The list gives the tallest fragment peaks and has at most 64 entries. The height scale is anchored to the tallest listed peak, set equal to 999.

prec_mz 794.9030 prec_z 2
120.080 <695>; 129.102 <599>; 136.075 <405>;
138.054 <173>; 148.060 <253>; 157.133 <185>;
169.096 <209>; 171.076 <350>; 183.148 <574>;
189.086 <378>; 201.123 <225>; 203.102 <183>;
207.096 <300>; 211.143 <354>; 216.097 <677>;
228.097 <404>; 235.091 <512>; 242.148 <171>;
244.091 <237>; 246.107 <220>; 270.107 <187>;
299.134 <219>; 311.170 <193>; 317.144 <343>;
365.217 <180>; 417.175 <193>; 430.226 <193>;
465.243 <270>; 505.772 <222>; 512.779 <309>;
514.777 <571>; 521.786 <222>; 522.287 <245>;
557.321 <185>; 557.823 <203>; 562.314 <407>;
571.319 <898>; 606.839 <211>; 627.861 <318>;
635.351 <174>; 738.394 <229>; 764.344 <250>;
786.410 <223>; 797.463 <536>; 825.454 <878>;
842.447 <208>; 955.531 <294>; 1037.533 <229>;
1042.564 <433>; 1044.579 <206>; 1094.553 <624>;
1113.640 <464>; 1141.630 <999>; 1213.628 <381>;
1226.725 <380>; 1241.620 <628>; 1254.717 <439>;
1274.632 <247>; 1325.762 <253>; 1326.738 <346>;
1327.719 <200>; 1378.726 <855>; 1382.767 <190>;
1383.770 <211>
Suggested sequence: TNVPRASVPDGFLSE (99%)
Modifications: none
Theoretical neutral mass: 1587.7893 Da
Mass error: +1.4 ppm
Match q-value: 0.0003
Source protein: Macrophage migration inhibitory factor (MIF, P14174)
Location: 8-22
Organism: Homo sapiens
Observed mass: 1587.791 Da
Assignments: 120.080 -> immonium F, 148.060 -> y(1), 216.097 -> b(2), 235.091 -> y(2), 270.107 -> internal-PDG, 311.170 -> internal-NVP, 417.175 -> internal-PDGF, 764.344 -> y(7), 797.463 -> a(8), 825.454 -> b(8), 1037.533 -> b(10), 1094.553 -> b(11), 1213.628 -> a(12), 1241.620 -> b(12), 1274.632 -> y(12)

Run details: Source species: Homo sapiens. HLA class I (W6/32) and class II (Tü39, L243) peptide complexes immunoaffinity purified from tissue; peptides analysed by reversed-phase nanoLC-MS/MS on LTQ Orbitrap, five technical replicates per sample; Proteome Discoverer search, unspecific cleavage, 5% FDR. Sample details: material: tumor tissue; clinical group: clear cell renal cell carcinoma; extract: HLA class II peptides (Tü39 and L243 immunoprecipitation). Measurement was carried out with no protease digestion. Mass spectrometer: LTQ Orbitrap. Fragmentation method: HCD.